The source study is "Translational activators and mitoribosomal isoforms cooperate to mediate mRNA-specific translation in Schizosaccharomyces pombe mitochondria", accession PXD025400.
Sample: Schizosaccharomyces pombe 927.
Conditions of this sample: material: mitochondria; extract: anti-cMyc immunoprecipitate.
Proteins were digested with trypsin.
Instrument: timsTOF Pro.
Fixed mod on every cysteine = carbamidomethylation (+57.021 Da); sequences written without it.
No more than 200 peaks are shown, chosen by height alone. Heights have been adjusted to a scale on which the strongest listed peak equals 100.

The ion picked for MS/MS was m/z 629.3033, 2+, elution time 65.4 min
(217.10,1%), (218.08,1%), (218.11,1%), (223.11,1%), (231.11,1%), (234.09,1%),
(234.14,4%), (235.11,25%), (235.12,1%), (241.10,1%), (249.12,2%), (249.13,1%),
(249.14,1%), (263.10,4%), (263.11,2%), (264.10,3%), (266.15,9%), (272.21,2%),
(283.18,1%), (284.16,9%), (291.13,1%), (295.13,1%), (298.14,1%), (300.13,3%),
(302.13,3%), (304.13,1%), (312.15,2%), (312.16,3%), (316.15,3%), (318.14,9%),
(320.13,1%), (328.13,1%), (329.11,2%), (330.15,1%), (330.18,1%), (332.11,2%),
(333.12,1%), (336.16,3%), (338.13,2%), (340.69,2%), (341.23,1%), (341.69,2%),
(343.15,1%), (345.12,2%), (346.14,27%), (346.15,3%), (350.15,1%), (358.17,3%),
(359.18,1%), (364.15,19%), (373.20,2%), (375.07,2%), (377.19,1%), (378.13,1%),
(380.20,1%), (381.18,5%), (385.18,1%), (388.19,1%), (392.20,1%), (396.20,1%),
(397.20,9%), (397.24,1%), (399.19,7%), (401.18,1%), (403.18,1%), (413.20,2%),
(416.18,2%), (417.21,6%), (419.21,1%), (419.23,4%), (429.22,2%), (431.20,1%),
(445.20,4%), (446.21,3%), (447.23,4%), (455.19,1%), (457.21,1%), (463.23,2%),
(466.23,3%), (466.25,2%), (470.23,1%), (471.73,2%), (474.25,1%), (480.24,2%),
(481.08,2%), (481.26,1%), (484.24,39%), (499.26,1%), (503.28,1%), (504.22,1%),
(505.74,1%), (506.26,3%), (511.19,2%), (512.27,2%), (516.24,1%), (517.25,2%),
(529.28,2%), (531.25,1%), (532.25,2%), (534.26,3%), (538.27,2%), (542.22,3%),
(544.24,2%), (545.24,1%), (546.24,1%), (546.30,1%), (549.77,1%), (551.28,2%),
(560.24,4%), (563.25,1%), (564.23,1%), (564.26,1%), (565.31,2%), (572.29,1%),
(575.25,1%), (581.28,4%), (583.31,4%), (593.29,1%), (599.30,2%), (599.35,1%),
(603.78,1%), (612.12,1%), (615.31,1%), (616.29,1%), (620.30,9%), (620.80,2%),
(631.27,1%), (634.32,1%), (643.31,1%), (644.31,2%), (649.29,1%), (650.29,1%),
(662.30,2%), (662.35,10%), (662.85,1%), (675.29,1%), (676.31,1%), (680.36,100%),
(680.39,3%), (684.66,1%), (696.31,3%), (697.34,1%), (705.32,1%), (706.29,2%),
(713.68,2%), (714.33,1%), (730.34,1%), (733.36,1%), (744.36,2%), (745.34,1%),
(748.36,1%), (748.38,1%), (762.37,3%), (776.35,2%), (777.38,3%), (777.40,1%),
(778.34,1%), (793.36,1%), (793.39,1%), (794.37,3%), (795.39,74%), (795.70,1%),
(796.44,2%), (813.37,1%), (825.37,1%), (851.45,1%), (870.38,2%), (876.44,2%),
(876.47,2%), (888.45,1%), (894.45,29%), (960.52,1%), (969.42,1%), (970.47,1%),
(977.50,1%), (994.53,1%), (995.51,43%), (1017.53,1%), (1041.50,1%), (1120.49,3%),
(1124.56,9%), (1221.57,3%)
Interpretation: DFTVDPVSYSK (prob. 99%)
Modifications: none; Formula: C57H84N12O20; Calculated monoisotopic mass: 1256.5925 Da; Mass error: -0.3 ppm; Matched intensity: 66%; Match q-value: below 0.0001
Peak labels: y(2)+ 234.14, a(2)+ 235.11, b(2)+ 263.10, internal PVS-H2O 266.15, internal PVS 284.16, internal TVD-H2O 298.14, internal TVD 316.15, a(3)+ 336.16, y(6)++ 340.69, b(3)-H2O+ 346.14, b(3)+ 364.15, y(3)+ 397.20, internal DPVS 399.19, internal TVDP 413.20, b(4)-H2O+ 445.20, internal PVSY 447.23, y(4)-H2O+ 466.23, y(4)+ 484.24, internal PVSYS 534.26, b(5)-H2O+ 560.24, y(5)-H2O+ 565.31, y(5)+ 583.31, precursor-H2O++ 620.30, precursor-H2O++ isotope 620.80, y(6)-H2O+ 662.35, b(6)+ 675.29, y(6)+ 680.36, y(7)-H2O+ 777.38, y(7)+ 795.39, y(8)-H2O+ 876.44, y(8)+ 894.45, y(9)-H2O+ 977.50, y(9)+ 995.51, y(10)-H2O+ 1124.56